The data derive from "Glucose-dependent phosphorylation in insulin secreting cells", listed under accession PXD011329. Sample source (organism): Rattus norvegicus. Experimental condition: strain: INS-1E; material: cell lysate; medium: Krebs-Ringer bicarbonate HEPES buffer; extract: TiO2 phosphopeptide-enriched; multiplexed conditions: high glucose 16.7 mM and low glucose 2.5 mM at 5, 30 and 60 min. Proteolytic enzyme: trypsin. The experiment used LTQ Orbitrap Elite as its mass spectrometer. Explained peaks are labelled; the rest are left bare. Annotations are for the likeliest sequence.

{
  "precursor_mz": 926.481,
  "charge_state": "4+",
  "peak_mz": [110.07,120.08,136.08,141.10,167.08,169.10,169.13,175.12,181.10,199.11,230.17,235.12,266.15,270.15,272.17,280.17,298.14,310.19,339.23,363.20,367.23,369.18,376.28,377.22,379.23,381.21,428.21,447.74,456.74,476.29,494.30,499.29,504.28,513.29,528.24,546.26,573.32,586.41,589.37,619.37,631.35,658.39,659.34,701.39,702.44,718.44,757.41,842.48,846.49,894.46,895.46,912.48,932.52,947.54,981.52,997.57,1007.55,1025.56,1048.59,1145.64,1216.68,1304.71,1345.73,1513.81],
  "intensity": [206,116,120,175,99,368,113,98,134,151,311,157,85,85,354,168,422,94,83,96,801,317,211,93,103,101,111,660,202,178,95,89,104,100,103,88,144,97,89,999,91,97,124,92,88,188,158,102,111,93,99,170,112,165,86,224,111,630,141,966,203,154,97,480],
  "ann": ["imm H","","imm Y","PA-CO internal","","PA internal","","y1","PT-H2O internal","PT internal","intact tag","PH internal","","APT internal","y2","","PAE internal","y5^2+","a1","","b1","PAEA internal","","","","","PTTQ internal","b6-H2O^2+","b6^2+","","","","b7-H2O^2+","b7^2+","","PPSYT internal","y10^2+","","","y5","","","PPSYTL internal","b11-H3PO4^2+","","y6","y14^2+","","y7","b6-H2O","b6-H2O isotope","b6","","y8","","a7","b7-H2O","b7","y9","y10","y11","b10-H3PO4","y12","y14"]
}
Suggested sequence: (+229.16)-HPPSYTLPLS(+79.97)PVLS(+79.97)PTLPAEAPTTQVPHLPR
Match probability: 85%
Competing matches: (+229.16)-HPPSYTLPLS(+79.97)PVLSPT(+79.97)LPAEAPTTQVPHLPR (10%)
Mods: a TMT 6/10/11-plex tag on the N-terminus, phosphorylation on S10 and phosphorylation on S14; Monoisotopic mass: 3701.8826 Da; Share of listed intensity explained: 81%; Cleavages seen: 14 of 30; Measured neutral mass: 3701.895 Da